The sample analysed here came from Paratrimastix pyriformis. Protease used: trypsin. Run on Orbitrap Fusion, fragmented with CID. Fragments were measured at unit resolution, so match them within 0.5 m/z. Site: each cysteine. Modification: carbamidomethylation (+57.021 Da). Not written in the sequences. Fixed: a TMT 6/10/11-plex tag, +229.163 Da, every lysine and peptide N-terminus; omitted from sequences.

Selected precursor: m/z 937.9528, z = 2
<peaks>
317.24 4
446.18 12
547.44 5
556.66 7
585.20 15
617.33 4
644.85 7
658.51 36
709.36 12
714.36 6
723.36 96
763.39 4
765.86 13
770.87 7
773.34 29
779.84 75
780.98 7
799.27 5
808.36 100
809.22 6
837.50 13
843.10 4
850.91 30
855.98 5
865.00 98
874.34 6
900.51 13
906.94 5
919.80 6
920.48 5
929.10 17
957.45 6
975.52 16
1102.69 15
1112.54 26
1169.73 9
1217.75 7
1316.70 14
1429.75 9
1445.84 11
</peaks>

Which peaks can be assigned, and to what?
763.39 (y_7), 900.51 (y_8), 1102.69 (y_10), 1217.75 (y_11), 1429.75 (y_13), 446.18 (b_2), 658.51 (b_4), 773.34 (b_5), 874.34 (b_6), 975.52 (b_7), 1112.54 (b_8), 1169.73 (b_9), 1316.70 (b_10), 1445.84 (b_11), 723.36 (b_11^2), 808.36 (b_13^2), 865.00 (b_14^2), 957.45 (b_7-H2O), 779.84 (y_14^2 or b_12^2), 929.10 (precursor-H2O^2)

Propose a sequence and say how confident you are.
SEPDDTTHGFEIGLQ [very high]